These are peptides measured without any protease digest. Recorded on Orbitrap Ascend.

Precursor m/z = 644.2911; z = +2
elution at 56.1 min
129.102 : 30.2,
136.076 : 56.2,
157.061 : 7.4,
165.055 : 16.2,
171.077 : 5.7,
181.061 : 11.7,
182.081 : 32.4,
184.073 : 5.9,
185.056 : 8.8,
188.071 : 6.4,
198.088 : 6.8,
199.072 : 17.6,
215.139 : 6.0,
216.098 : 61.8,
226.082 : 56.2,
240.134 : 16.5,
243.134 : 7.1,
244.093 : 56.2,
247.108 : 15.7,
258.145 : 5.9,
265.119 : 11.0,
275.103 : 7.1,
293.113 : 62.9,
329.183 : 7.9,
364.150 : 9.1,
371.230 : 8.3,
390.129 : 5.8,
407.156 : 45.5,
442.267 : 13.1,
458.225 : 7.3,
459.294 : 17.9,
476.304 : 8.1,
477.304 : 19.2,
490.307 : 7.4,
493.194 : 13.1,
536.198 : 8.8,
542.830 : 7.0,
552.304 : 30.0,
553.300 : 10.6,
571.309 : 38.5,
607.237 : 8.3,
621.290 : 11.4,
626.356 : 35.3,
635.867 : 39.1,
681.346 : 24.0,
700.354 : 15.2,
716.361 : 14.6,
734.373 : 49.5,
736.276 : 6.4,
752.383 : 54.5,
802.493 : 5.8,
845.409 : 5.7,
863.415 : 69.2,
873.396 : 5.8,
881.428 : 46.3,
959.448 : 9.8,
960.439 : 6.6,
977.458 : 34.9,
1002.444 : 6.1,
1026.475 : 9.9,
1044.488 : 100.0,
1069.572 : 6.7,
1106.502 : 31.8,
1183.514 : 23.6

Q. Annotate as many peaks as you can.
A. 1044.49 is y(8) | 863.42 is y(7)-H2O | 293.11 is y(2)-H2O | 216.10 is a(2) | 226.08 is b(2)-H2O | 244.09 is b(2) | 136.08 is imm. Y | 752.38 is y(6) | 734.37 is y(6)-H2O | 881.43 is y(7) | 407.16 is b(3) | 977.46 is b(8) | 182.08 is y(1) | 1106.50 is b(9) | 552.30 is y(4) | 681.35 is y(5) | 240.13 is internal EK-H2O | 493.19 is internal EYEA | 442.27 is internal AEKI | 1026.48 is y(8)-H2O | 959.45 is b(8)-H2O | 364.15 is internal YEA | 536.20 is b(4) | 607.24 is b(5) | 371.23 is internal EKI | 329.18 is internal AEK | 458.23 is internal EAEK | 243.13 is internal IE | 960.44 is b(8)-NH3 | 736.28 is b(6) | 215.14 is internal IE-CO | 258.15 is internal EK | 390.13 is b(3)-NH3

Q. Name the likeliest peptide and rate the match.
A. NEYEAEKIEY
Reliability: 0.99
Other candidates: none

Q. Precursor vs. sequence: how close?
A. Theoretical m/z = 644.2906, thus error = +0.8 ppm.

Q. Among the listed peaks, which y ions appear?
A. y1, y4, y5, y6, y7 and y8.

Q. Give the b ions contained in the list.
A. b2, b3, b4, b5, b6, b8 and b9.

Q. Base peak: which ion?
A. m/z 1044.488 = y(8); the last 8 residues (YEAEKIEY), charge 1+.